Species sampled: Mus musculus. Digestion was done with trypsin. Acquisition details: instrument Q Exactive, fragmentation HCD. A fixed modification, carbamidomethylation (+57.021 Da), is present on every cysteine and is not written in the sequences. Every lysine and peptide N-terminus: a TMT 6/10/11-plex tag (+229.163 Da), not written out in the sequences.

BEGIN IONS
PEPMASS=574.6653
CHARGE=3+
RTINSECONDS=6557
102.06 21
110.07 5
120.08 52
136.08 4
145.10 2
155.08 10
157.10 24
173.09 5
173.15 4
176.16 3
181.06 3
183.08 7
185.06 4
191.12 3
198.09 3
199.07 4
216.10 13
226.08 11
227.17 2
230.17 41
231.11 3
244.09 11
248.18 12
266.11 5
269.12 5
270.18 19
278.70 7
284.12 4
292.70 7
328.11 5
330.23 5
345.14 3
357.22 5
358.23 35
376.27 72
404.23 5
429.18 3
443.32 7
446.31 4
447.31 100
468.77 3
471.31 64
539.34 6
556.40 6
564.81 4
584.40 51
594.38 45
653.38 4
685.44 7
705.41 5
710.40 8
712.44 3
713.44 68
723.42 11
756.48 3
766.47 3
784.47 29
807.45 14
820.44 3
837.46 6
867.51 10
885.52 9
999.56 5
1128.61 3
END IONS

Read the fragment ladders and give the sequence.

The neutral mass is 1720.974 Da for the 3+ precursor at m/z 574.6653.

From the C-terminus, the y series, with water plus one proton (19.018) as its origin:
y1 376.27: +357.25 = K(+229.16)
y2 447.31: +71.04 = A
y3 594.38: +147.07 = F
y4 723.42: +129.04 = E
y5 837.46: +114.04 = N
End of the y ladder to MH+: 884.52 = a gap, left open

b ions read from the N-terminal end; the starting point is a proton (1.007):
b1 358.23: +357.22 = Q with the terminal +229.16
b2 471.31: +113.08 = L/I
b3 584.40: +113.09 = L/I
b4 713.44: +129.04 = E
b5 784.47: +71.03 = A
b6 885.52: +101.05 = T
b7 999.56: +114.04 = N
b8 1128.61: +129.05 = E
Between the last b ion and the whole peptide (MH+ - H2O): 575.36 = a gap, left open

Peptide match QLIEATNEFAK; calc. mass 1720.977 Da. The ladders do not distinguish L from I.

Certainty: 99%
Fragment annotation:
102.06: E immonium
120.08: F immonium
145.10: int. AT-CO
155.08: int. AT-H2O
173.09: int. AT
198.09: int. TN-H2O
216.10: int. TN
226.08: int. NE-H2O
227.17: int. LI
230.17: intact tag
244.09: int. NE
330.23: a1
345.14: int. TNE
358.23: b1
376.27: y1
443.32: a2
447.31: y2
471.31: b2
556.40: a3
584.40: b3
594.38: y3
685.44: a4
705.41: y4-H2O
713.44: b4
723.42: y4
756.48: a5
766.47: b5-H2O
784.47: b5
820.44: y5-NH3
837.46: y5
867.51: b6-H2O
885.52: b6
999.56: b7
1128.61: b8